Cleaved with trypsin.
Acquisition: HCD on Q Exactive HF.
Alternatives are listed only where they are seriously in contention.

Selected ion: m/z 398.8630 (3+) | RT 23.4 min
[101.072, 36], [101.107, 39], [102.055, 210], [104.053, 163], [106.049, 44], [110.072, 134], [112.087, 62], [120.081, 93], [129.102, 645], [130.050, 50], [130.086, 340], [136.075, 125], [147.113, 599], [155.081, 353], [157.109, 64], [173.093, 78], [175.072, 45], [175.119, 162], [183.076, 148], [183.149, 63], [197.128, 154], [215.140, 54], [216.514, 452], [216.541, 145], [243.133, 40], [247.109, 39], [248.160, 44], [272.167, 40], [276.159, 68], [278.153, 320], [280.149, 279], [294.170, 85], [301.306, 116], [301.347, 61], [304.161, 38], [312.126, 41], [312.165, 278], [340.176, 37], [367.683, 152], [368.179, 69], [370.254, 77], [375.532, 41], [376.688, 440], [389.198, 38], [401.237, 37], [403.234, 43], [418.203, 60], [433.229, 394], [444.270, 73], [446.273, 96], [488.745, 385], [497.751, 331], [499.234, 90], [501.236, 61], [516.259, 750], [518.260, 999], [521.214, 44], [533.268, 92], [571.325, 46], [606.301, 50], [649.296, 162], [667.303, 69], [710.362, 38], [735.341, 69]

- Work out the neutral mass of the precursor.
  Neutral mass = 3 × (m/z − 1.00728) = 1193.567 Da.

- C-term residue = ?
  R, arginine.

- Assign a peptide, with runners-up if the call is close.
  EAEIEYRER 99%

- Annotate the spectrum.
  y1 175.119, y2 304.161, y4++ 312.165, y5++ 376.688, y6++ 433.229, y7++ 497.751, y8++ 533.268, y1-H2O 157.109, y4-NH3 606.301, y5-NH3 735.341, y5-H2O++ 367.683, y5-NH3++ 368.179, y7-H2O++ 488.745, b2-H2O 183.076, a1 102.055, a2 173.093, immonium R-NH3 112.087, immonium Y 136.075

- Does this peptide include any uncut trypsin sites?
  Missed sites: 1, after R7.